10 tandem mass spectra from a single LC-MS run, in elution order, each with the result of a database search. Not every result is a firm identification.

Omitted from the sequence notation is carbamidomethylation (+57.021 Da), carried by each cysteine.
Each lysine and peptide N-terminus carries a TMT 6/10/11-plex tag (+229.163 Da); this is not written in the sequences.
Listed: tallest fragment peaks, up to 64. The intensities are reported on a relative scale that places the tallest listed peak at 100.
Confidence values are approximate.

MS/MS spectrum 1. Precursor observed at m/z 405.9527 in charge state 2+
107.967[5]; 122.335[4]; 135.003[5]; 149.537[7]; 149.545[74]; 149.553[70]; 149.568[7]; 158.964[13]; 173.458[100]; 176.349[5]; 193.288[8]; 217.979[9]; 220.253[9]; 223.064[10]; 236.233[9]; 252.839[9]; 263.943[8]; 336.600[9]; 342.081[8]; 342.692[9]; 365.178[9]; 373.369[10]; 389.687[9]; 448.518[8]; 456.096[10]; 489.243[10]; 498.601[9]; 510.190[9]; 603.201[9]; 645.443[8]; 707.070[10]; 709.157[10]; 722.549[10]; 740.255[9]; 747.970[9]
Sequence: unassigned

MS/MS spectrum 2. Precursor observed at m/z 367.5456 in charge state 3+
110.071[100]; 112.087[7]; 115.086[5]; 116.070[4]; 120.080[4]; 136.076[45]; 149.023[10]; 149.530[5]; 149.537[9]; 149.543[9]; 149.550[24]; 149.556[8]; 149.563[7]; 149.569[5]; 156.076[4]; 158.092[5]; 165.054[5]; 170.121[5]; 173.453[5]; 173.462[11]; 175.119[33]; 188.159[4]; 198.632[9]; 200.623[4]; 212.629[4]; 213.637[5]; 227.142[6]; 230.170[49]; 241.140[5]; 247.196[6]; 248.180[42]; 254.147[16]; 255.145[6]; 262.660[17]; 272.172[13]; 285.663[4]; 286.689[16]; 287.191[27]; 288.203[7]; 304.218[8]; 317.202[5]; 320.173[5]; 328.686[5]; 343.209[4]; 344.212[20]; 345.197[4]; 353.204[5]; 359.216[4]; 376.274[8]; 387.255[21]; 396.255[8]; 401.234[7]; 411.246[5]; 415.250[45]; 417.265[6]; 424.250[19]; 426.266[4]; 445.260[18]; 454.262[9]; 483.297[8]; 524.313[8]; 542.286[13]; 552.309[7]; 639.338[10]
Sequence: NTPMRPR
ID confidence: 0.65
Fragment assignments: whole tag (230.17), y1 (175.12), b1 (344.21), b2 (445.26), y4-NH3 (542.29), y2 (272.17), y5-NH3 (639.34), immonium R-NH3 (112.09), y2-NH3 (255.15), a2 (417.27), y1-NH3 (158.09), y3-NH3 (411.25), y5++ (328.69), y5-NH3++ (320.17)

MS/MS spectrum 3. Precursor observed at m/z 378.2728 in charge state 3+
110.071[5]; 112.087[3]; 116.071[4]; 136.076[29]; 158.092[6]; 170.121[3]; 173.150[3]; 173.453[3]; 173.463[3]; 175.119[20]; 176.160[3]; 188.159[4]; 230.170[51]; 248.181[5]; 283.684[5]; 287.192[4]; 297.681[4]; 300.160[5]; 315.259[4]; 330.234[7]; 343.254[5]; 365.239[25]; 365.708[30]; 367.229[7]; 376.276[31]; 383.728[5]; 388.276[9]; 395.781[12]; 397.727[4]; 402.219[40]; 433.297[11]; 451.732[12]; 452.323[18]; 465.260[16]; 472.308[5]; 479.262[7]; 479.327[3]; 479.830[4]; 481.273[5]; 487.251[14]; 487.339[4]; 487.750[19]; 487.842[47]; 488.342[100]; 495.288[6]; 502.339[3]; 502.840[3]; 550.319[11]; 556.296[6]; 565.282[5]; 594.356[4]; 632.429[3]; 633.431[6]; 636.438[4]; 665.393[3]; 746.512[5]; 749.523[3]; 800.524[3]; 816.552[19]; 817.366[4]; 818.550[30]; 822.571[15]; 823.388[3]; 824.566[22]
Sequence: unknown

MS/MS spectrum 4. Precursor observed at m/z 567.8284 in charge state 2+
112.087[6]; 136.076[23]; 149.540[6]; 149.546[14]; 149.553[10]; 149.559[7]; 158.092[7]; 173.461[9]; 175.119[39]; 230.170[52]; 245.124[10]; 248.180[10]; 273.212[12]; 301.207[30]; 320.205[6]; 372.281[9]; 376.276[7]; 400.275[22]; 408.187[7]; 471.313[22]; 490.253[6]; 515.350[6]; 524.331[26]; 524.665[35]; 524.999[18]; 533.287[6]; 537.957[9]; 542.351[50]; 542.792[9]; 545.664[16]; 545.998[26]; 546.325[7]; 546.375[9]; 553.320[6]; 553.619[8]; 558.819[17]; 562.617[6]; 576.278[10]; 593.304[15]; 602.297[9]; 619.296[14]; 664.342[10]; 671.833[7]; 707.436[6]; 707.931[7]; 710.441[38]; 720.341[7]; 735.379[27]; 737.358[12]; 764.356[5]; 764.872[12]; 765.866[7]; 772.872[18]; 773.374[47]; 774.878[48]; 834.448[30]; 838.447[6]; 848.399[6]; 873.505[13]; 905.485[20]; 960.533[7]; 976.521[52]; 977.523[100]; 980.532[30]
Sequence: unassigned

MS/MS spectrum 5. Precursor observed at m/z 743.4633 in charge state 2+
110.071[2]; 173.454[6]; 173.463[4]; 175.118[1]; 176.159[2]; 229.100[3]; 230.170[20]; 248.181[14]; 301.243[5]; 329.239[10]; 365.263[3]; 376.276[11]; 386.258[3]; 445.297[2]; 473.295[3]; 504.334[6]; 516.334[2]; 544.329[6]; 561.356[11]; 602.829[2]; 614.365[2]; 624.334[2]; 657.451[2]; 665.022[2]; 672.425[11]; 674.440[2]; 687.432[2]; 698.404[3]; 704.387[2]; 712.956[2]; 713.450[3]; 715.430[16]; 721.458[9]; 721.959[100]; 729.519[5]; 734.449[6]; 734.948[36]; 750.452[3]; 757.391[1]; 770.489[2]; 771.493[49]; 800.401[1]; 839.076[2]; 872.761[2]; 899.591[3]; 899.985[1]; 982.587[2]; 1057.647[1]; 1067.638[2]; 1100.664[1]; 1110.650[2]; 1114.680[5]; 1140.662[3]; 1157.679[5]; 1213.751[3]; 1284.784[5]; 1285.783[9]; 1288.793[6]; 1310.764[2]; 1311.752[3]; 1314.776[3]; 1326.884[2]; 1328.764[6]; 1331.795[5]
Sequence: no reliable match

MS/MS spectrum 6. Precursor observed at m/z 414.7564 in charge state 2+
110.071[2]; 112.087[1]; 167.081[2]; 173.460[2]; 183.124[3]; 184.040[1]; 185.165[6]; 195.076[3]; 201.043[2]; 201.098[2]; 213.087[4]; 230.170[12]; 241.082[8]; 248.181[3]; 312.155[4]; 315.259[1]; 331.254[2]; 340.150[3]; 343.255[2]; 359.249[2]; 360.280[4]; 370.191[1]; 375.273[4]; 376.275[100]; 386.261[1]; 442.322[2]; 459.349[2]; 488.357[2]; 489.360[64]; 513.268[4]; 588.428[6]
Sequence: no confident match

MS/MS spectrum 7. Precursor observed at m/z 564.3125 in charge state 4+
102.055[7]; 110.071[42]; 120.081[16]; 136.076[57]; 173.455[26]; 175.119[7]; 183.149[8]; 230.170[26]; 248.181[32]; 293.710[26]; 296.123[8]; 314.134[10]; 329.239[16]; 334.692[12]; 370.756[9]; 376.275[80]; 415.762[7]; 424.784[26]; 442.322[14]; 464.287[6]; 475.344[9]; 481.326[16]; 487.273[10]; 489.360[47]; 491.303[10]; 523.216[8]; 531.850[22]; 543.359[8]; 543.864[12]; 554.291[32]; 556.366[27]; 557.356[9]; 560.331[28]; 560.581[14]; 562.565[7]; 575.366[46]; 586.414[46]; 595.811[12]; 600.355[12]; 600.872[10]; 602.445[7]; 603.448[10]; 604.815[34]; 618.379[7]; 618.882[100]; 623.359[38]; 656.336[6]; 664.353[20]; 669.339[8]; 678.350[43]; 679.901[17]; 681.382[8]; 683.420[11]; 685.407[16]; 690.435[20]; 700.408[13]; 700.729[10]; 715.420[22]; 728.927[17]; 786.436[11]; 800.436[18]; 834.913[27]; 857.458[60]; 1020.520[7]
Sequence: HGDRSPIDTFPTDPIK
ID confidence: 0.90
Modified residues: only the fixed ones
Matched intensity: 34%
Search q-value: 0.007
Fragment assignments: y1 (376.28), y2 (489.36), y3 (586.41), b10++ (678.35), immonium H (110.07), b9++ (604.82), b8++ (554.29), b13++ (834.91), y3++ (293.71), whole tag (230.17), immonium F (120.08), b9-H2O++ (595.81), int. PTD (314.13), int. PTD-H2O (296.12), b10-H2O++ (669.34)

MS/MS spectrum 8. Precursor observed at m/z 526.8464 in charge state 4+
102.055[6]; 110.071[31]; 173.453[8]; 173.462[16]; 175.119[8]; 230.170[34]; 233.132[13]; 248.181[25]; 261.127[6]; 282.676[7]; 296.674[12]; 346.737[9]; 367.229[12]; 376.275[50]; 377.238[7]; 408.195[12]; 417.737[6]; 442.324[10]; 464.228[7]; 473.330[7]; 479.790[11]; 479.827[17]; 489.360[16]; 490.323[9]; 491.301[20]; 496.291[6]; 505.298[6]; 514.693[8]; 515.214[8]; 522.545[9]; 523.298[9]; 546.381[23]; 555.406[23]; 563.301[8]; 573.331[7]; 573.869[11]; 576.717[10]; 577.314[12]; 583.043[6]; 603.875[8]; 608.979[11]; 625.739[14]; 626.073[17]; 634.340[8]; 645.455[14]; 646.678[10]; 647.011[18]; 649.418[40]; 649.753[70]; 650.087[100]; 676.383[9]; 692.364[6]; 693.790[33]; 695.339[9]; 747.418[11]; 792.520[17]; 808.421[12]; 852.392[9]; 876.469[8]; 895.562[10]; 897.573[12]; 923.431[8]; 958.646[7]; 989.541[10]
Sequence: FGELLKPQKK
ID confidence: 0.35
Fragment assignments: y1 (376.28), whole tag (230.17), y4++ (479.83), b6++ (573.87), y9+++ (576.72), b4 (676.38), b3 (563.30), y7+++ (514.69), y4 (958.65), b1 (377.24), immonium E (102.06)

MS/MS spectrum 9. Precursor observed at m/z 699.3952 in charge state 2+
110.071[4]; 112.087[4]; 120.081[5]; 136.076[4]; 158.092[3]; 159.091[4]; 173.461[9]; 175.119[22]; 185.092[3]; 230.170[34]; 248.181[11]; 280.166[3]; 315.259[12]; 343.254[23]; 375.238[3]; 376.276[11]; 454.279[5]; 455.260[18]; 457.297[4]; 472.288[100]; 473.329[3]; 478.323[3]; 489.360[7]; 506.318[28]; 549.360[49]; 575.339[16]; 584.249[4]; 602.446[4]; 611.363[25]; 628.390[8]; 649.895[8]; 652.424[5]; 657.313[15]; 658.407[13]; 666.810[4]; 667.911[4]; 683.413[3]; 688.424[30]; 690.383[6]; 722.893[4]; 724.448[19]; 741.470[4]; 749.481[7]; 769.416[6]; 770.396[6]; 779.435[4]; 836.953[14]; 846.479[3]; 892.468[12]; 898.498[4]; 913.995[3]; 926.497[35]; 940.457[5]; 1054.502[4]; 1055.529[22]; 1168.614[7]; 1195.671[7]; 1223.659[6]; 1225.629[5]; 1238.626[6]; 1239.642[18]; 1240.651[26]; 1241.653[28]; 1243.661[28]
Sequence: no peptide assigned

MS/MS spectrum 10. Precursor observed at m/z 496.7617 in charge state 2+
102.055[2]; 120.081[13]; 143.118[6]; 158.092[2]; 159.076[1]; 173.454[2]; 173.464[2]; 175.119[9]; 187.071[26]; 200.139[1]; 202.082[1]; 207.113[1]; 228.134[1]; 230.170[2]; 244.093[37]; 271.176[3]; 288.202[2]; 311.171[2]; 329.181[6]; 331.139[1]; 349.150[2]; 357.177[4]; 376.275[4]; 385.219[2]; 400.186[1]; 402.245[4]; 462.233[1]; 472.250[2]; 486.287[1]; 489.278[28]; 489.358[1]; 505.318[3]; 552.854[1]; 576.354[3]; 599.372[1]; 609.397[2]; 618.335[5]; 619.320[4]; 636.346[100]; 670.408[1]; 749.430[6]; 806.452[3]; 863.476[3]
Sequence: none found

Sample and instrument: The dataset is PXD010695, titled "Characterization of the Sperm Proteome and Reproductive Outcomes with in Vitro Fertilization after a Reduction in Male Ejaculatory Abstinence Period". Taxonomy: Homo sapiens. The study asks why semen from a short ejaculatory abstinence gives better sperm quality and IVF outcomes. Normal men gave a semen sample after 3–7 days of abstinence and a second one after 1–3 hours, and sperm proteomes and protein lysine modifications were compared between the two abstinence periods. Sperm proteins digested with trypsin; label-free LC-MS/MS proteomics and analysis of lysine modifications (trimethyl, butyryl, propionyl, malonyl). Experimental condition: material: sperm from semen; clinical group: normal. Enzymatic digestion was performed using trypsin. The mass spectrometer used was Orbitrap Fusion, with HCD as the fragmentation method.